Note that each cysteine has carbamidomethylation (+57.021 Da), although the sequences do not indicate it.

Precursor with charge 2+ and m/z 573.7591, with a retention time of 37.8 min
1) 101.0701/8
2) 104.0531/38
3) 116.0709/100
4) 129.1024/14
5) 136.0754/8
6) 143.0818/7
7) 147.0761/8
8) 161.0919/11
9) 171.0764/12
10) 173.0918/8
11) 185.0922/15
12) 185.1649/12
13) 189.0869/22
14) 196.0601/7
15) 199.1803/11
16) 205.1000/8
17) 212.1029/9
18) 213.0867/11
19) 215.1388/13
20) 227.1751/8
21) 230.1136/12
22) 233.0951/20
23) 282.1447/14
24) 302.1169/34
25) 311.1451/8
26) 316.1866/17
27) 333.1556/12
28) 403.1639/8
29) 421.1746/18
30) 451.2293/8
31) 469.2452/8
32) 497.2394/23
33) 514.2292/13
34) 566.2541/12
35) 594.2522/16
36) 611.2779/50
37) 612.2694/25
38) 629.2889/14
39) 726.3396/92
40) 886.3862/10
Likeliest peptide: STMTPPSSGANP [good]
Formula: C46H75N13O19S
Theoretical neutral mass: 1145.5023 Da
Precursor mass error: +1.2 ppm
Bonds covered: 5 of 11
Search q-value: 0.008
Observed mass: 1145.504 Da
Explained peaks: 116.07 = y1, 230.11 = y2, 629.29 = y7, 726.34 = y8, 189.09 = b2, 421.17 = b4, 212.10 = y2-H2O, 213.09 = y2-NH3, 514.23 = y6-H2O, 611.28 = y7-H2O, 171.08 = b2-H2O, 302.12 = b3-H2O, 403.16 = b4-H2O, 161.09 = a2, 185.09 = internal PS, 205.10 = internal TM-CO, 233.10 = internal TM, 282.14 = internal PPS, 104.05 = Imm-M

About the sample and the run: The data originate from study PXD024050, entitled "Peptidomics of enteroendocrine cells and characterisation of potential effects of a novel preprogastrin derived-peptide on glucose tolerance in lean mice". Sampled organism(s): Mus musculus. Prep note: protease digestion skipped. Mass spectrometer used: Q Exactive.